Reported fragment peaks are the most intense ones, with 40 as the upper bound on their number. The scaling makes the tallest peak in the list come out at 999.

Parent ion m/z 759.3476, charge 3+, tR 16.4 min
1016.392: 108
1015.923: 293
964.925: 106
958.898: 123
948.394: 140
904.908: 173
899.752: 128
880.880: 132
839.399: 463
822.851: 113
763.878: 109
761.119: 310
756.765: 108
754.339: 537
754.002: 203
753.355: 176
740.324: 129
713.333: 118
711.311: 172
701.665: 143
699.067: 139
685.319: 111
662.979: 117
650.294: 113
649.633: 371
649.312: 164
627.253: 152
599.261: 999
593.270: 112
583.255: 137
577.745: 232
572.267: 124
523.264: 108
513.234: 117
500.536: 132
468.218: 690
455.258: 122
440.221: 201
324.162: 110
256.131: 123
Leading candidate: SSVGHMPSNQEESRDFQNVK - 90%
Mass error: -3.4 ppm; Cleavages seen: 6 of 19; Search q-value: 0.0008; Source protein: Embryonic protein DC-8-like (LOC101509550, A0A1S2YPX2); Measured neutral mass: 2275.021 Da; Cleavage: one end was not made by the enzyme
Assigned peaks: 599.261 is b6, 468.218 is b5, 839.399 is y14 2+, 1015.923 is b18 2+, 577.745 is b11 2+, 440.221 is a5, 753.355 is prec-H2O 3+, 904.908 is y15 2+, 256.131 is b3-H2O, 958.898 is b17 2+, 513.234 is b10 2+, 964.925 is y16-NH3 2+

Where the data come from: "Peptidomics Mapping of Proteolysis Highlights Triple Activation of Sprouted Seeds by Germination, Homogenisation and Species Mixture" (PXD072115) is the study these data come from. Endogenous peptides loaded on EvoTips; EvoSep One 30 samples-per-day method on a C18 Endurance column (15 cm), 44 min gradient; timsTOF Pro positive mode with TIMS and PASEF data-dependent acquisition, m/z 100-1700. What were the spectra measured on? timsTOF Pro.